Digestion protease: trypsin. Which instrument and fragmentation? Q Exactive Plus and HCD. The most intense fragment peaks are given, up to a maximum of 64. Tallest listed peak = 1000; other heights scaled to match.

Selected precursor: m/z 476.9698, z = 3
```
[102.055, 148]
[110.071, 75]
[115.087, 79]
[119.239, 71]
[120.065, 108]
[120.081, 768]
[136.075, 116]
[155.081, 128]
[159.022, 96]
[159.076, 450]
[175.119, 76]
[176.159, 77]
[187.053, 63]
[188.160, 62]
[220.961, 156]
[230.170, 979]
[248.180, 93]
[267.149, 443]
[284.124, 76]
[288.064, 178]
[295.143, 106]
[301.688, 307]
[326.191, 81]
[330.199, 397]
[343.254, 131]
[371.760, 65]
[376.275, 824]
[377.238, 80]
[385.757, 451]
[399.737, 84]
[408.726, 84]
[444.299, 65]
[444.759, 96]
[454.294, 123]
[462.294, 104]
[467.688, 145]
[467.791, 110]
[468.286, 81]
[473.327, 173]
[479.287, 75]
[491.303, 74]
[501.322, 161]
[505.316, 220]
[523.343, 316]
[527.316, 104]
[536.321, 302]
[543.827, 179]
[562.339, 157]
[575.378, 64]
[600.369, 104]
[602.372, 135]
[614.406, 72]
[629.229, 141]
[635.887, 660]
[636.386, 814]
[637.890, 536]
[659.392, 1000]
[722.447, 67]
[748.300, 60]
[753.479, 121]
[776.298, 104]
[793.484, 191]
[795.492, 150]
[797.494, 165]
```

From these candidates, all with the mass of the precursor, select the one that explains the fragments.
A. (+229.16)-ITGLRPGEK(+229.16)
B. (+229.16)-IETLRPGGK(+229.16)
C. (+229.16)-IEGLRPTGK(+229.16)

A, sequence (+229.16)-ITGLRPGEK(+229.16).

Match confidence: 99%
Peaks accounted for: 376.28 y1+; 505.32 y2+; 562.34 y3+; 659.39 y4+; 330.20 y4++; 543.83 y8++; 343.25 b1+; 444.30 b2+; 501.32 b3+; 614.41 b4+; 385.76 b5++; 527.32 b8++; 399.74 y5-NH3++; 753.48 b5-NH3+; 473.33 a3+; 284.12 int. PGE; 102.06 immonium E; 230.17 whole tag